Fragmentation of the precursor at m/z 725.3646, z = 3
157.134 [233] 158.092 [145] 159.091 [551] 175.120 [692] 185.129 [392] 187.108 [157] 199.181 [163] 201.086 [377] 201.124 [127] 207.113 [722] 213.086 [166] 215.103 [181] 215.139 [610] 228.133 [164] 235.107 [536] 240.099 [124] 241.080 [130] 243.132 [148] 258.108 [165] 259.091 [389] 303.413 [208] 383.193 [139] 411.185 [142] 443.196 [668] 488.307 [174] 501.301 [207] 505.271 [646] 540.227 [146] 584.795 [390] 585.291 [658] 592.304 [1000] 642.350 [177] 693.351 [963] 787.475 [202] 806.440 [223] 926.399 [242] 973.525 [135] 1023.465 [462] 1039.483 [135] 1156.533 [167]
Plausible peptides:
  (pyro)-QADLEKEELAEELTSSVSGR, 0.90
Modifications: cyclisation to pyroglutamate on the N-terminus
Elemental formula: C90H148N24O38
Precursor mass error: +15.3 ppm
Explained intensity: 34%
Backbone bonds with an ion: 9 of 19
Species: Felis catus
Precursor neutral mass: 2173.072 Da
Labelled peaks:
158.092 → y1-17
175.120 → y1
383.193 → a4
411.185 → b4
505.271 → y5
540.227 → b5
592.304 → y6
693.351 → y7
806.440 → y8
926.399 → b8
1039.483 → b9

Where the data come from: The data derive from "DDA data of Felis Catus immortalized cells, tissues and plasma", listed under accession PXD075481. Sample species: Felis catus. Proteins were proteolysed with trypsin. The mass spectrometer used was Q Exactive HF, with HCD as the fragmentation method.